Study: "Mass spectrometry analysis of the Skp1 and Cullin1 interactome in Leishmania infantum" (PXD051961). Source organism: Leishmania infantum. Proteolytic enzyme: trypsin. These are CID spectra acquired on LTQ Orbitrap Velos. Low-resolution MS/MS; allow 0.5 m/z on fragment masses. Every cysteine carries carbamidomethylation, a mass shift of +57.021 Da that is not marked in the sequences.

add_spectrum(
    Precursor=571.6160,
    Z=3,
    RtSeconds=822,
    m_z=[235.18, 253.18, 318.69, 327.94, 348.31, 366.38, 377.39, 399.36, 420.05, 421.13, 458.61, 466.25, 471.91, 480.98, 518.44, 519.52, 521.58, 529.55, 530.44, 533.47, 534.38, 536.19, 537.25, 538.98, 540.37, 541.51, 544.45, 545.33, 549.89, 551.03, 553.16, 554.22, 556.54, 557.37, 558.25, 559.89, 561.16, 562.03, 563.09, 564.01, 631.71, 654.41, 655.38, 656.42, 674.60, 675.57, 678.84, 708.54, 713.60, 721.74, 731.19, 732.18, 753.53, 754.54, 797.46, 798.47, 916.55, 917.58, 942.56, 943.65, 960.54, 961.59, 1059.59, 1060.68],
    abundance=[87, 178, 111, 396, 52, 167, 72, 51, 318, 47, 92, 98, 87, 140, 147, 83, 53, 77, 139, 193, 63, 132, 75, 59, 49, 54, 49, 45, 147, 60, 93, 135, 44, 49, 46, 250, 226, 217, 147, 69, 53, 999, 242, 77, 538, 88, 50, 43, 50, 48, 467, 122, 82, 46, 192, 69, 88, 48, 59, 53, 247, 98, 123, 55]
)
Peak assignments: 557.37 y5, 654.41 y6 +P, 327.94 y6++, 753.53 y7 +V, 377.39 y7++, 916.55 y8 +Y, 674.60 y13++, 731.19 y14++ +I, 533.47 y15+++ +H, 253.18 b2 +DH, 366.38 b3 +I, 554.22 b5 +ST, 797.46 b8 +TAA, 399.36 b8++, 960.54 b9 +Y, 480.98 b9++, 1059.59 b10 +V, 530.44 b10++, 540.37 y5-NH3, 235.18 b2-H2O, 942.56 b9-H2O, 471.91 b9-H2O++, 754.54 y7 iso1, 798.47 b8 iso1, 917.58 y8 iso1, 961.59 b9 iso1, 1060.68 b10 iso1
Leading candidate: DHISTTAAYVPHTSGR
Est. probability: 99%
Monoisotopic mass: 1711.8278 Da | Matched intensity: 57% | Cleavages seen: 8 of 15 | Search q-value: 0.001 | Protein match: 40S ribosomal protein S5 (LINJ_11_0960, A0A381MCG8) | Position in protein: 26-41 | Protein's organism: Leishmania infantum | Neutral mass: 1711.826 Da | Residues whose order the peaks leave open: S4-T5, T6-A8, H12-R16